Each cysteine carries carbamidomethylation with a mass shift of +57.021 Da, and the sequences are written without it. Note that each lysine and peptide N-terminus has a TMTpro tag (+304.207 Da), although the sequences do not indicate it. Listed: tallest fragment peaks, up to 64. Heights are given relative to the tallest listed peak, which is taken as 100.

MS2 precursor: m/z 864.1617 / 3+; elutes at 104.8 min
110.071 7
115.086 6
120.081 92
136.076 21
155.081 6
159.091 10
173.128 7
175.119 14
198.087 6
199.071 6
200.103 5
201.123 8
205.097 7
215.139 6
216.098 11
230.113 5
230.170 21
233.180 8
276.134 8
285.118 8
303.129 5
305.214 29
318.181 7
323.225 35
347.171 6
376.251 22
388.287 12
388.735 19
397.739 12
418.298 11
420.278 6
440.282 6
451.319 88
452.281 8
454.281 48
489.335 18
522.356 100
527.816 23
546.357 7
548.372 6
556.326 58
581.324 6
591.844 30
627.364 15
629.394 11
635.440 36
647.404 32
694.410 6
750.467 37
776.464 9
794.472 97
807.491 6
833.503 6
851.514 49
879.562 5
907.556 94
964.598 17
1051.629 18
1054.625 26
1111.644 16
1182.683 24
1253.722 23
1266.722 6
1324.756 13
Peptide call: AIGTFLFGAAASQSLTDIAK 0.99
PTMs: only the fixed ones; Chemical formula: C106[13C]14H194N24[15N]4O34; Theoretical neutral mass: 2589.4663 Da; Mass error: -1.2 ppm; Share of listed intensity explained: 70%; Bond coverage: 18 of 19; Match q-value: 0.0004
Ions assigned:
110.071 7 ?
115.086 6 ?
120.081 92 immonium F
136.076 21 ?
155.081 6 ?
159.091 10 ?
173.128 7 int. SL-CO
175.119 14 ?
198.087 6 int. SQ-H2O
199.071 6 ?
200.103 5 int. GAA
201.123 8 int. SL
205.097 7 int. FG
215.139 6 int. LT
216.098 11 int. SQ
230.113 5 int. AAS
230.170 21 ?
233.180 8 ?
276.134 8 int. FGA
285.118 8 int. SQS-H2O
303.129 5 int. SQS
305.214 29 cleaved tag
318.181 7 int. LFG
323.225 35 ?
347.171 6 int. FGAA
376.251 22 b1
388.287 12 ?
388.735 19 ?
397.739 12 ?
418.298 11 ?
420.278 6 ?
440.282 6 ?
451.319 88 y1
452.281 8 ?
454.281 48 ?
489.335 18 b2
522.356 100 y2
527.816 23 ?
546.357 7 b3
548.372 6 ?
556.326 58 ?
581.324 6 ?
591.844 30 ?
627.364 15 ?
629.394 11 b4-H2O
635.440 36 y3
647.404 32 b4
694.410 6 ?
750.467 37 y4
776.464 9 b5-H2O
794.472 97 b5
807.491 6 ?
833.503 6 y5-H2O
851.514 49 y5
879.562 5 a6
907.556 94 b6
964.598 17 y6
1051.629 18 y7
1054.625 26 b7
1111.644 16 b8
1182.683 24 b9
1253.722 23 b10
1266.722 6 y9
1324.756 13 b11

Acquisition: The sample was sourced from Homo sapiens. Cleavage enzyme: trypsin. Acquired on Orbitrap Exploris 480 with HCD.